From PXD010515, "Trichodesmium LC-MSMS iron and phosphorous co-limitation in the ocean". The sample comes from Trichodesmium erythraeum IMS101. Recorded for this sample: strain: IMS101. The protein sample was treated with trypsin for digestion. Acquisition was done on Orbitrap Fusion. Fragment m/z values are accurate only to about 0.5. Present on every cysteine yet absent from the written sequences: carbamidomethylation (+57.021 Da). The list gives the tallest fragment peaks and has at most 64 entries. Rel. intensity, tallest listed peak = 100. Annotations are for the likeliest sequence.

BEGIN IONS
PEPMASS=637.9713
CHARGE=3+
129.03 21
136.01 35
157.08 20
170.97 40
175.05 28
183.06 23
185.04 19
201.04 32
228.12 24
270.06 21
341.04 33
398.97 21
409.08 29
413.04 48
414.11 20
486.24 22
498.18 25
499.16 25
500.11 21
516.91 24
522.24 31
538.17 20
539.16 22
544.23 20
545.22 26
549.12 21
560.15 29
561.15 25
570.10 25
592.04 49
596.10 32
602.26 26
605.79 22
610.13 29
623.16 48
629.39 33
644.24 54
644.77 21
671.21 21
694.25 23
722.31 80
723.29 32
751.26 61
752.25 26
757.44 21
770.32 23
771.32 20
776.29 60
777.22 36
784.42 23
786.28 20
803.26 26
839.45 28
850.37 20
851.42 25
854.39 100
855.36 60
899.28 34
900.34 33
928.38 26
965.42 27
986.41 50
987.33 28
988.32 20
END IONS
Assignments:
175.05  y1
409.08  y3
522.24  y4
751.26  y6
850.37  y7
965.42  y8
596.10  y10 2+
413.04  b3
623.16  b5
722.31  b6
694.25  a6
136.01  imm(Y)
723.29  b6 isotope
Shortlist:
1. CDHPLVPQDVDNIAYR 99%
PTMs: only the fixed ones | Precursor mass error: -1.3 ppm | Bond coverage: 9 of 15 | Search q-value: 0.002 | From protein: 4-diphosphocytidyl-2-C-methyl-D-erythritol kinase (ispE, Q10VR1) | Protein positions: 56-71 | Stretches of unproven order: C1-H3, P4-L5, P7-Q8, D11-N12, A14-Y15